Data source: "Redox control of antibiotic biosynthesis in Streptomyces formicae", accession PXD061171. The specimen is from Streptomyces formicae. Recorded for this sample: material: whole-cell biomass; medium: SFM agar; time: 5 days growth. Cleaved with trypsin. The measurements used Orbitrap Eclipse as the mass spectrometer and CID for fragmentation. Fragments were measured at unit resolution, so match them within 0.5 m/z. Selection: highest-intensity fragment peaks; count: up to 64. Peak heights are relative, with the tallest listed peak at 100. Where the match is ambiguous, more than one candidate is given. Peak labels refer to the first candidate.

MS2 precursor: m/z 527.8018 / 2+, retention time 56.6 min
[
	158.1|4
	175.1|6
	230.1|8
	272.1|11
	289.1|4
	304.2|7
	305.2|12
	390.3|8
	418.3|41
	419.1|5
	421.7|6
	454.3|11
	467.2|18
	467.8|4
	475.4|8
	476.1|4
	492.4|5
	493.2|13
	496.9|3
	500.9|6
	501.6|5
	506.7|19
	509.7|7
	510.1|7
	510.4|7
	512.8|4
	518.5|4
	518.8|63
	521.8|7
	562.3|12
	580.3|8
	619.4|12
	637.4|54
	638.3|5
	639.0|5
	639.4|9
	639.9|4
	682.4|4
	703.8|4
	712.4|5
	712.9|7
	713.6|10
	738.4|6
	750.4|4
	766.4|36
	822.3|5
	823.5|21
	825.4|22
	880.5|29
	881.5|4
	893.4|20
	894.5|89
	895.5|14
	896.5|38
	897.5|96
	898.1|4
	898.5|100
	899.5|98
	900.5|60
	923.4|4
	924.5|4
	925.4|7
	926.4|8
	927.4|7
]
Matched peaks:
- y1-17, 158.1
- y1, 175.1
- y3-17, 272.1
- y3, 289.1
- a1, 390.3
- b1, 418.3
- b2, 475.4
- y5, 493.2
- precursor-18^2+, 518.8
- b3, 562.3
- y6, 580.3
- b4, 619.4
- y7, 637.4
- y7 13C, 638.3
- a5, 738.4
- b5, 766.4
- b6, 823.5
- b7, 880.5
- b7 13C, 881.5
First choice: (tmtpro)-LGSGFGGR
Conf.: 99%
Chemical formula: C40[13C]7H76N12[15N]2O13
Precursor error: -0.1 ppm
Explained intensity: 31%
Bonds covered: 7 of 7
Residues the ladder does not order: none